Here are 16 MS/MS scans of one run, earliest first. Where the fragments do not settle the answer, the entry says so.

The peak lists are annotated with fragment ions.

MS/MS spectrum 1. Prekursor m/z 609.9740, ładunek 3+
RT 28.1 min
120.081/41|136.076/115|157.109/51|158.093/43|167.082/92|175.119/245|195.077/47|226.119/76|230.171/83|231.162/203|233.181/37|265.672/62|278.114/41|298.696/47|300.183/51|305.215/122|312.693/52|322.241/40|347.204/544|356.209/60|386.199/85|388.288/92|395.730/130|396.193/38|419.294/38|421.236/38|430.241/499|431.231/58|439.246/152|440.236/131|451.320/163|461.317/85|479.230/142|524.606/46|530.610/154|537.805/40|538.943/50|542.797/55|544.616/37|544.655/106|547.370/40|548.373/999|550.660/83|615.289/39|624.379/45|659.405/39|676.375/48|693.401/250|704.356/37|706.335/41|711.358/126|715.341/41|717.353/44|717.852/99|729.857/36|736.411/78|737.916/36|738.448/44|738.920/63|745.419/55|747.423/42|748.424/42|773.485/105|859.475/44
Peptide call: unidentified

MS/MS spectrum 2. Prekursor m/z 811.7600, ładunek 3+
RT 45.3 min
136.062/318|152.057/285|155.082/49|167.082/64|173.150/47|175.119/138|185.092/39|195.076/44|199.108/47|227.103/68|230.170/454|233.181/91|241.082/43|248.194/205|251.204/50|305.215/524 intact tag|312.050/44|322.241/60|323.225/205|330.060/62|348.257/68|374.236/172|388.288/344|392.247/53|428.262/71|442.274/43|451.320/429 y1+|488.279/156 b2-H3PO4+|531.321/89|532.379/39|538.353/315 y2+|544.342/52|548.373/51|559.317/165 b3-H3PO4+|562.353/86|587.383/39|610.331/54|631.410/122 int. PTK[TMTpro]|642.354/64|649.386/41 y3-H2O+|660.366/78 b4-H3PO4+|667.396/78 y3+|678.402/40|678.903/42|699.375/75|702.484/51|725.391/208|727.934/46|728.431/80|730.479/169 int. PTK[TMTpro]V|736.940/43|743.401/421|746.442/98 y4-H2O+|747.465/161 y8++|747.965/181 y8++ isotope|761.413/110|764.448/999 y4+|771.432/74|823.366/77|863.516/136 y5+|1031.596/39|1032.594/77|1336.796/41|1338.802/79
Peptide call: [TMTpro]-S[Phospho]NATT[Phospho]PTK[TMTpro]VPESK[TMTpro] via the M+1 peak
Certainty: 0.85
Alternative assignments: [TMTpro]-S[Phospho]NATTPT[Phospho]K[TMTpro]VPESK[TMTpro] via the M+1 peak (0.05); [TMTpro]-SNAT[Phospho]T[Phospho]PTK[TMTpro]VPESK[TMTpro] via the M+1 peak (0.05)
Mods: a TMTpro tag on the N-terminus, phosphorylation on S1, phosphorylation on T5, a TMTpro tag on K8 and a TMTpro tag on K13
Stretches of unproven order: S1-T5, P6-K8

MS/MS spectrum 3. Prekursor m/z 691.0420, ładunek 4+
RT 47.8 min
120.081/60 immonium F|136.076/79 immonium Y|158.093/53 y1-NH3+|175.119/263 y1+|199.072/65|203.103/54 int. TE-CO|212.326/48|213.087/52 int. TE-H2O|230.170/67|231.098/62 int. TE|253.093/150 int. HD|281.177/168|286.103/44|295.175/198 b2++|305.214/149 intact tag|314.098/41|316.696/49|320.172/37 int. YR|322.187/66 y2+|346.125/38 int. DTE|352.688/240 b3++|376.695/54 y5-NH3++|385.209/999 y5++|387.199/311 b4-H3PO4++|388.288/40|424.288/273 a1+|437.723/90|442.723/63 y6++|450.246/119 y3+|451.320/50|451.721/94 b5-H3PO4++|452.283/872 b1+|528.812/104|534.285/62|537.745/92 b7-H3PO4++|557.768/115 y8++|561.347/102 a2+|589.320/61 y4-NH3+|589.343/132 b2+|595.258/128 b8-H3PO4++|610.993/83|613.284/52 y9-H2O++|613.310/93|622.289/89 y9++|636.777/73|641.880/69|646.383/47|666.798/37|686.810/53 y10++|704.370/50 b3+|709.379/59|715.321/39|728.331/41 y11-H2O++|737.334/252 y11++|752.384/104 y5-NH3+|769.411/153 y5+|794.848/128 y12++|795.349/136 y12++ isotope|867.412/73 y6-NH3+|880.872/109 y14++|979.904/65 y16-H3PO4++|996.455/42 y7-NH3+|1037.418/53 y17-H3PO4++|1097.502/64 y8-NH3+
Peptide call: [TMTpro]-FHDS[Phospho]EGDDTEETEDYRQFR via the M+1 peak
Certainty: 0.99
Mods: a TMTpro tag on the N-terminus and phosphorylation on S4
From protein: Bcl-2-associated transcription factor 1 (Bclaf1, Q8K019)
Stretches of unproven order: S4-E5, G6-D7, T12-E13, Y15-R16

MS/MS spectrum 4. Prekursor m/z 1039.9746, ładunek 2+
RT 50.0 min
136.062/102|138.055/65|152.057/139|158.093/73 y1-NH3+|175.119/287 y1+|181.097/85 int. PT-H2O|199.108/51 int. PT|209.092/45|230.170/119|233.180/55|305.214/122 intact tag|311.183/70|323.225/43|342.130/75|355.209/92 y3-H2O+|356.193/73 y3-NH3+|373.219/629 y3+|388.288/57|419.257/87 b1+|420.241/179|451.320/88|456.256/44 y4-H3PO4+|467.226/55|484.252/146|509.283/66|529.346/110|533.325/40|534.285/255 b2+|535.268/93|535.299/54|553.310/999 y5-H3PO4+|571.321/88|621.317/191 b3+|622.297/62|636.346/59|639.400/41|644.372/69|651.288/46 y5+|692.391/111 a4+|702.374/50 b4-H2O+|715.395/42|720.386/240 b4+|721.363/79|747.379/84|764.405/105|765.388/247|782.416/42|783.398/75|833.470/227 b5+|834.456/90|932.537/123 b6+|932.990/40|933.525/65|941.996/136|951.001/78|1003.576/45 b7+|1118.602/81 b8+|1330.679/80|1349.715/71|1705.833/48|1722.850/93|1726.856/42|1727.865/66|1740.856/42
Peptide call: [TMTpro]-NDSVIVADQT[Phospho]PT[Phospho]PTR via the M+1 peak
Certainty: 0.85
Mods: a TMTpro tag on the N-terminus, phosphorylation on T10 and phosphorylation on T12
Stretches of unproven order: Q9-T10, P11-T12, P13-T14

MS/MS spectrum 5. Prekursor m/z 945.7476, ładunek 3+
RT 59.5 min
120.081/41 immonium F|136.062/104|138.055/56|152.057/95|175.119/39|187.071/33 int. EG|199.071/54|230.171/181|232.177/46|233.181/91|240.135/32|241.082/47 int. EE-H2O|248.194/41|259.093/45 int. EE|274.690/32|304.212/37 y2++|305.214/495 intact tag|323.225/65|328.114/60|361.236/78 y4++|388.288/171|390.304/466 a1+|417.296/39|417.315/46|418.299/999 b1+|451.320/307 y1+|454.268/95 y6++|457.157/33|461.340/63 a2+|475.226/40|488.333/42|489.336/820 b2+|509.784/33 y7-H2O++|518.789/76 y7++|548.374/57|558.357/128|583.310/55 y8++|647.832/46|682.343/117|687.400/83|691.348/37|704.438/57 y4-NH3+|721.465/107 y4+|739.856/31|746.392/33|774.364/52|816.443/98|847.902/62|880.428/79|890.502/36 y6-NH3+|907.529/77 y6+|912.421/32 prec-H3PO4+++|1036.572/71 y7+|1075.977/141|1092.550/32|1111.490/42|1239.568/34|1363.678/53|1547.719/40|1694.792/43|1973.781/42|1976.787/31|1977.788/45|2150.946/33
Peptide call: [+304.2071]-IAC[+58.0055]EEEFS[+79.9663]DSDEEGEGGRK[+304.2071] via the M+2 peak
Certainty: 0.35
Alternative assignments: [+304.2071]-IAC[+58.0055]EEEFSDS[+79.9663]DEEGEGGRK[+304.2071] via the M+2 peak (0.35)

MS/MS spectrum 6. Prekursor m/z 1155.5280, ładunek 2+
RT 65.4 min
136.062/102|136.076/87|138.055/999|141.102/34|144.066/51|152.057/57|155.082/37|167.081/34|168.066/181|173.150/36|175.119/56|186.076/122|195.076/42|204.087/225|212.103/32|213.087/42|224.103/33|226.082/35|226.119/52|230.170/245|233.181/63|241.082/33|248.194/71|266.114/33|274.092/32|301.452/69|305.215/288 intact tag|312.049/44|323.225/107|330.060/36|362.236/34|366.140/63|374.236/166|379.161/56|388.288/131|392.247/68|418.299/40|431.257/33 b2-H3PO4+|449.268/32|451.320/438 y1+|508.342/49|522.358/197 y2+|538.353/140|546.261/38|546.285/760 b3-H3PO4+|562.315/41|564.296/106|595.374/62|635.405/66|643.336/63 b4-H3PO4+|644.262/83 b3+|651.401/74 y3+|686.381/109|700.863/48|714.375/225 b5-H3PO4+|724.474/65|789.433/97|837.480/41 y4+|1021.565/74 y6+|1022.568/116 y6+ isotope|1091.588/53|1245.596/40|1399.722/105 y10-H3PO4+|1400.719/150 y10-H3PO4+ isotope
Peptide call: [TMTpro]-S[Phospho]GDPAPPDS[Phospho]PSWEAK[TMTpro] via the M+1 peak
Certainty: 0.80

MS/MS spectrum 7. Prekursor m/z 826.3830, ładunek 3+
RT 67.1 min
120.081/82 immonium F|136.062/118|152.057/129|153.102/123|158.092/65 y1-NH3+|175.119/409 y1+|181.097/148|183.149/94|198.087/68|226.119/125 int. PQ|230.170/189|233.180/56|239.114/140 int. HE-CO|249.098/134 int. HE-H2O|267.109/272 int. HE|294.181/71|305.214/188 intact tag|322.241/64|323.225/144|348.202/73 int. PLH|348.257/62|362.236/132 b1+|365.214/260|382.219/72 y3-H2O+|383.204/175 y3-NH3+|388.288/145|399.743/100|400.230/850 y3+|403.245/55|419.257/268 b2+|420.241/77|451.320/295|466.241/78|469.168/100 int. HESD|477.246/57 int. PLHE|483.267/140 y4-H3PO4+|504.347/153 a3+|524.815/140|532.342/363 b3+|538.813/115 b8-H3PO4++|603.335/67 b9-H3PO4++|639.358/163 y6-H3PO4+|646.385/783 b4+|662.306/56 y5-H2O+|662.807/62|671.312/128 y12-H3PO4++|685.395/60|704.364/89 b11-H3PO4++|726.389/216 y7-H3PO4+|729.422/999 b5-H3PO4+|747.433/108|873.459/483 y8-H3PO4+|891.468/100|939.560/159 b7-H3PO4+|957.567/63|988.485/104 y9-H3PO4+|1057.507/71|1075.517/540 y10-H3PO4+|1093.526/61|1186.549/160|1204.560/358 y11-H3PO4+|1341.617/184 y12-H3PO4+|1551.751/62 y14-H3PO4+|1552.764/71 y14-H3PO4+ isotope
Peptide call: [TMTpro]-GGLNT[Phospho]PLHESDFSGVT[Phospho]PQR via the M+1 peak
Certainty: 0.98
Mods: a TMTpro tag on the N-terminus, phosphorylation on T5 and phosphorylation on T16
Stretches of unproven order: T5-T16, P17-Q18

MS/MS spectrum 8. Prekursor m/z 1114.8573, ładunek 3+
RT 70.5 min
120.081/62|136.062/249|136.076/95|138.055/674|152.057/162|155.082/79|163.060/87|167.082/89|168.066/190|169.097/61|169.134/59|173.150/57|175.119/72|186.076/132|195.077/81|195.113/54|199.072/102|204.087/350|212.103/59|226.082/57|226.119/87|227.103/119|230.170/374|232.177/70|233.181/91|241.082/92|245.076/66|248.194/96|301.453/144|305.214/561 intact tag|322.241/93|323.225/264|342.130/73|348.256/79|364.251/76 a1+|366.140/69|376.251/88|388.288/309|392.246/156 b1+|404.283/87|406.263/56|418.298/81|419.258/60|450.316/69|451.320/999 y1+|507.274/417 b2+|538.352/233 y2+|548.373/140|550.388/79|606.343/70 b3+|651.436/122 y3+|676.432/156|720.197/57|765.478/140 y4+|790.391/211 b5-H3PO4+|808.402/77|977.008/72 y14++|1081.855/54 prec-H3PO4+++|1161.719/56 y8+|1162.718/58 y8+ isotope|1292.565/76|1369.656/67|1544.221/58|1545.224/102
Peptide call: [+304.2071]-SDVS[+79.9663]DQEEDEESERC[+58.0055]PVSINLSK[+304.2071] via the M+1 peak
Certainty: 0.70
Alternative assignments: [+304.2071]-SDVSDQEEDEES[+79.9663]ERC[+58.0055]PVSINLSK[+304.2071] via the M+1 peak (0.15)
From protein: Pericentriolar material 1 protein (Pcm1, Q9R0L6)

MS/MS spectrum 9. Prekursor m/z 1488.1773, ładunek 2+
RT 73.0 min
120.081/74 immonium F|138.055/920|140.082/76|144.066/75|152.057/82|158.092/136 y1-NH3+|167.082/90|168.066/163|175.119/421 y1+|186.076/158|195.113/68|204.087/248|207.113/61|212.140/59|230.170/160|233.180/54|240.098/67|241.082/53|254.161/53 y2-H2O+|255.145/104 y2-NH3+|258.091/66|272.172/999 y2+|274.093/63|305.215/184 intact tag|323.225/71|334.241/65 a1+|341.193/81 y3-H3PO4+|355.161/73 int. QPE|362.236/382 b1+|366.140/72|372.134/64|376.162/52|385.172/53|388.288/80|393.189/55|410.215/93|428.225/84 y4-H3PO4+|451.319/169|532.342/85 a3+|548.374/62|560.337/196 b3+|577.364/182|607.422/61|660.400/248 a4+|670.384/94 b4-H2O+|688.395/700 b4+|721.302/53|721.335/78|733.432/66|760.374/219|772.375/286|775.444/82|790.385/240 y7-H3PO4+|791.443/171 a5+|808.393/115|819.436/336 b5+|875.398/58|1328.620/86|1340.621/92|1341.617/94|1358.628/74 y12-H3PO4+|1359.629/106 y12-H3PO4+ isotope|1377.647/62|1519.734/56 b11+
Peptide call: [+304.2071]-GPTQMPC[+58.0055]NSLQPEQVDSFQSS[+79.9663]PR
Certainty: 0.90
From protein: Proliferation marker protein Ki-67 (Mki67, E9PVX6)

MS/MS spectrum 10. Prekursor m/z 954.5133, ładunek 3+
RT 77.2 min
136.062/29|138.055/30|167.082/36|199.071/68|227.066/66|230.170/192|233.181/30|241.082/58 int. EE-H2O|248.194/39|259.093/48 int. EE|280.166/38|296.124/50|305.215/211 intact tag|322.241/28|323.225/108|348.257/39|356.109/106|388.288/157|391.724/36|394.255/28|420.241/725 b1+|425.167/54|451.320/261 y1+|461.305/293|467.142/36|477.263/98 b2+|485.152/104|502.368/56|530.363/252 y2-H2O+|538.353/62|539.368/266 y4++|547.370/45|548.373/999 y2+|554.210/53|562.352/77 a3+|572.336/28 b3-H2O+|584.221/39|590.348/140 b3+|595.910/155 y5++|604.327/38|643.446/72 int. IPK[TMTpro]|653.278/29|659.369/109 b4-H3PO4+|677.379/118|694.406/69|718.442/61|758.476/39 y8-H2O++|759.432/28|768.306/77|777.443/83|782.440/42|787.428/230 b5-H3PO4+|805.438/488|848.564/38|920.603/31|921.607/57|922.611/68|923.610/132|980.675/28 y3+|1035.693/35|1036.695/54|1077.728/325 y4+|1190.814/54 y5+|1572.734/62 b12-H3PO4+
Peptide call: [TMTpro]-N[Deamidated]GLS[Phospho]QPSEEEVDIPK[TMTpro]PK[TMTpro] via the M+1 peak
Certainty: 0.75

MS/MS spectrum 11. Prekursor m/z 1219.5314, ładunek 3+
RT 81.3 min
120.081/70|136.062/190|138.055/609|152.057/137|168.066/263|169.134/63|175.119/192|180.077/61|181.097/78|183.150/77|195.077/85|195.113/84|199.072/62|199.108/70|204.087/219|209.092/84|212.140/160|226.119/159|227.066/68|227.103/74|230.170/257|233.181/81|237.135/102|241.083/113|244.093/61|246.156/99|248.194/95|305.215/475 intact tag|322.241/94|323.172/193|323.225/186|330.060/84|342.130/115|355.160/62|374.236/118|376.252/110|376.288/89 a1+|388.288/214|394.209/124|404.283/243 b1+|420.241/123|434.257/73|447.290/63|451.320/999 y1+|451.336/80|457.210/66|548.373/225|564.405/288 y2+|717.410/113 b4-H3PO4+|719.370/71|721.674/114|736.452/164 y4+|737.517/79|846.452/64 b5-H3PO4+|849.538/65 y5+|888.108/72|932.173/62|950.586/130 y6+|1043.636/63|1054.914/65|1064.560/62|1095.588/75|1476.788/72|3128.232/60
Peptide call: [TMTpro]-VTET[Phospho]EDDSDSDSDDDEDDVHVTIGDIK[TMTpro] via the M+2 peak
Certainty: 0.45
Alternative assignments: [TMTpro]-VT[Phospho]ETEDDSDSDSDDDEDDVHVTIGDIK[TMTpro] via the M+2 peak (0.20); [TMTpro]-VTETEDDS[Phospho]DSDSDDDEDDVHVTIGDIK[TMTpro] via the M+2 peak (0.15); [TMTpro]-VTETEDDSDS[Phospho]DSDDDEDDVHVTIGDIK[TMTpro] via the M+2 peak (0.05)
From protein: Pre-mRNA 3'-end-processing factor FIP1 (Fip1l1, Q9D824)

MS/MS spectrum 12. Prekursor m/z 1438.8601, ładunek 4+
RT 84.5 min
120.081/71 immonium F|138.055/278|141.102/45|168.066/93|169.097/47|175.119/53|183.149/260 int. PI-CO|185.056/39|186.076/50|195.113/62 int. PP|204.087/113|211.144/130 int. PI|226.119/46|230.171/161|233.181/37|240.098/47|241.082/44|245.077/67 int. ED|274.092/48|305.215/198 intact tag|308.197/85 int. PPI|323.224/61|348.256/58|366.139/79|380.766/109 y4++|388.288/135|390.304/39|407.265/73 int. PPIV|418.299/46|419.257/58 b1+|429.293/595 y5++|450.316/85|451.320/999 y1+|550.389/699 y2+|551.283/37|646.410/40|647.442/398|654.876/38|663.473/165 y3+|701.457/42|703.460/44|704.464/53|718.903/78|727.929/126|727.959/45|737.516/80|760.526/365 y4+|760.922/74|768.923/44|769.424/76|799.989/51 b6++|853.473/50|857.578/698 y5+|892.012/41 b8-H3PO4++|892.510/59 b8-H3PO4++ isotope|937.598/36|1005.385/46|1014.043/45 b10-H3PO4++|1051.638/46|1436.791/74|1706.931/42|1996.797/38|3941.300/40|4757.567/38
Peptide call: [TMTpro]-NAK[TMTpro]K[TMTpro]EDS[Phospho]DEDEDEEDEDDS[Phospho]DEDEDDEEEDEFEPPIVK[TMTpro] via the M+2 peak
Certainty: 0.90
Mods: a TMTpro tag on the N-terminus, a TMTpro tag on K3, a TMTpro tag on K4, phosphorylation on S7, phosphorylation on S19 and a TMTpro tag on K37
From protein: Nucleolin (Ncl, P09405)
Stretches of unproven order: A2-D6, S7-E32

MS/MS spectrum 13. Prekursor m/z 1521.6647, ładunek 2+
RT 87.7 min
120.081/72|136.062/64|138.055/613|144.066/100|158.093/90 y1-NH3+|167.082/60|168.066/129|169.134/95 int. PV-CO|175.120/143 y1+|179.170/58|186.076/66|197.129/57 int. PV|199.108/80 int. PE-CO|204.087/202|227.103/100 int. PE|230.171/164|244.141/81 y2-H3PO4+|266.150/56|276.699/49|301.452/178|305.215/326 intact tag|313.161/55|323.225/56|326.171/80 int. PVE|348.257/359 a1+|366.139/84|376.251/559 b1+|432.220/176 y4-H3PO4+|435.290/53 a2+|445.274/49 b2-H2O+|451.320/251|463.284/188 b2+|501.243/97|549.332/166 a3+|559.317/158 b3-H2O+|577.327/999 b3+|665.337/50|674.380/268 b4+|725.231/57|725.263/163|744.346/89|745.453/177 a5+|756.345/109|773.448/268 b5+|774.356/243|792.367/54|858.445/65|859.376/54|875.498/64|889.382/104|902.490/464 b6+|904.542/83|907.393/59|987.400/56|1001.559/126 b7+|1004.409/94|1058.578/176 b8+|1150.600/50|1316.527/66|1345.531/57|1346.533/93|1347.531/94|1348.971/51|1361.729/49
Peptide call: [+304.2071]-ASNPVEVGIQVT[+79.9663]PEDDDC[+58.0055]LSTSS[+79.9663]R via the M+1 peak
Certainty: 0.50
Alternative assignments: [+304.2071]-ASNPVEVGIQVTPEDDDC[+58.0055]LS[+79.9663]TSS[+79.9663]R via the M+1 peak (0.25)

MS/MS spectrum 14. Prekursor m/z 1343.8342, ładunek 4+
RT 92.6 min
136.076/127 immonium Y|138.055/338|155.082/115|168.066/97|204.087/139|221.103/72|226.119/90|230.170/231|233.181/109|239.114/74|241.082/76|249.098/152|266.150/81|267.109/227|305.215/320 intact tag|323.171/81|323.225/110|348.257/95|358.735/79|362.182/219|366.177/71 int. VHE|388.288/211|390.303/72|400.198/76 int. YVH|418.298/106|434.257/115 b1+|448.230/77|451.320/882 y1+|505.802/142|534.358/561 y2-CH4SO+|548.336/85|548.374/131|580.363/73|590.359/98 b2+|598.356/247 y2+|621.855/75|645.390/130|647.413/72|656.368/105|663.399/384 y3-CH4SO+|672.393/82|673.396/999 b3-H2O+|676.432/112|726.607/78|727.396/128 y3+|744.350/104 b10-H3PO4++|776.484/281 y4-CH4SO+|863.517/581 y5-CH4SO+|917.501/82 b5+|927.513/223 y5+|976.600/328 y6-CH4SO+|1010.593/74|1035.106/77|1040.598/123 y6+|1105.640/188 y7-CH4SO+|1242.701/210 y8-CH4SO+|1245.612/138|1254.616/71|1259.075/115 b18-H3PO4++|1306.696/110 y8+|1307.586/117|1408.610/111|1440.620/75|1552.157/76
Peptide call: [TMTpro]-ERTPES[Phospho]EEENVEWETNRDDS[Phospho]DNGDINYDYVHELSLEM[Oxidation]K[TMTpro] via the M+1 peak
Certainty: 0.25
Alternative assignments: [TMTpro]-ERT[Phospho]PESEEENVEWETNRDDS[Phospho]DNGDINYDYVHELSLEM[Oxidation]K[TMTpro] via the M+1 peak (0.15); [TMTpro]-ERTPES[Phospho]EEENVEWETNRDDSDNGDINYDY[Phospho]VHELSLEM[Oxidation]K[TMTpro] via the M+1 peak (0.15); [TMTpro]-ERTPES[Phospho]EEENVEWETNRDDSDNGDINY[Phospho]DYVHELSLEM[Oxidation]K[TMTpro] via the M+1 peak (0.10)

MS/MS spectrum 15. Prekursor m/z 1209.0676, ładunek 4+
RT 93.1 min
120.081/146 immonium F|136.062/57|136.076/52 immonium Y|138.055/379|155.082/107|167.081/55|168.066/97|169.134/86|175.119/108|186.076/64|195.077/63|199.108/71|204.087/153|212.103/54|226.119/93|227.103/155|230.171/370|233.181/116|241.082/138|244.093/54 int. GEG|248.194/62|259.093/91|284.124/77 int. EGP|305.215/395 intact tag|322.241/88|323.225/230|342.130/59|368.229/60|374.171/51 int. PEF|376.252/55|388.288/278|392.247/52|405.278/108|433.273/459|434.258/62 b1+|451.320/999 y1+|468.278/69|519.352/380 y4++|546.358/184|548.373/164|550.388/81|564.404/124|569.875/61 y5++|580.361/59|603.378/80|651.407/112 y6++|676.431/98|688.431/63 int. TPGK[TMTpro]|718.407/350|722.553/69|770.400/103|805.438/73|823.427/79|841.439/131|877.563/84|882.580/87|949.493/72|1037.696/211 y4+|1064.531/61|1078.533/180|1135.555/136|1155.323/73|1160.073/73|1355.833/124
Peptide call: [TMTpro]-ELGDS[Phospho]S[Phospho]GEGPEFVEEEEEVALRSDSEGSDYTPGK[TMTpro]K[TMTpro] via the M+2 peak
Certainty: 0.15
Alternative assignments: [TMTpro]-ELGDS[Phospho]SGEGPEFVEEEEEVALRS[Phospho]DSEGSDYTPGK[TMTpro]K[TMTpro] via the M+2 peak (0.10); [TMTpro]-ELGDS[Phospho]SGEGPEFVEEEEEVALRSDS[Phospho]EGSDYTPGK[TMTpro]K[TMTpro] via the M+2 peak (0.10); [TMTpro]-ELGDSS[Phospho]GEGPEFVEEEEEVALRS[Phospho]DSEGSDYTPGK[TMTpro]K[TMTpro] via the M+2 peak (0.05)

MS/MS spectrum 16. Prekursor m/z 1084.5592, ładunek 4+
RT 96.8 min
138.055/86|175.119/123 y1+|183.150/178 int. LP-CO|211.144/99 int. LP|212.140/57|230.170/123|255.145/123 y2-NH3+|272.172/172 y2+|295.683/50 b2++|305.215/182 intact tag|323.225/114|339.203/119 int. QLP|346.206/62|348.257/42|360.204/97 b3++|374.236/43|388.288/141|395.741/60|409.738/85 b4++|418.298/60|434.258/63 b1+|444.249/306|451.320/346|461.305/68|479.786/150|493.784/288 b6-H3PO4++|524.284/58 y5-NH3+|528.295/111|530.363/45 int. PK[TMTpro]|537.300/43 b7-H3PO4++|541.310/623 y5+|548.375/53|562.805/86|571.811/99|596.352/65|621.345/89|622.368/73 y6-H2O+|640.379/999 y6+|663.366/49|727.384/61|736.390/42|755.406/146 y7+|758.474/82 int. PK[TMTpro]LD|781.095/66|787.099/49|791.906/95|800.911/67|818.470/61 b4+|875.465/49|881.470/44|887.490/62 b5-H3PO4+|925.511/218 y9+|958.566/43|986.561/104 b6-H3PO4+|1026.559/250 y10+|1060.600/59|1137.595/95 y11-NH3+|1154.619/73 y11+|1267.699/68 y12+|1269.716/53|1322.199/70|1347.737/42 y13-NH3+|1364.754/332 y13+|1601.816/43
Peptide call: [TMTpro]-EREVS[Phospho]VSSVTEEPK[TMTpro]LDSS[Phospho]QLPLQTGLDVPATPR via the M+2 peak
Certainty: 0.20
Alternative assignments: [TMTpro]-EREVS[Phospho]VSS[Phospho]VTEEPK[TMTpro]LDSSQLPLQTGLDVPATPR via the M+2 peak (0.20); [TMTpro]-EREVS[Phospho]VSSVTEEPK[TMTpro]LDS[Phospho]SQLPLQTGLDVPATPR via the M+2 peak (0.20); [TMTpro]-EREVS[Phospho]VSSVT[Phospho]EEPK[TMTpro]LDSSQLPLQTGLDVPATPR via the M+2 peak (0.15)

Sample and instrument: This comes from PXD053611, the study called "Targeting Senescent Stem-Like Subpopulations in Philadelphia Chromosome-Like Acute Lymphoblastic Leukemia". Material from Mus musculus was analysed. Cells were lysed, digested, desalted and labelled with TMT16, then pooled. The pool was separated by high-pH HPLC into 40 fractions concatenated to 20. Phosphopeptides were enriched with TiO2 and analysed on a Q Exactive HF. The sample was digested using trypsin. The peptide ions were fragmented by HCD; the mass spectrometer was Q Exactive HF.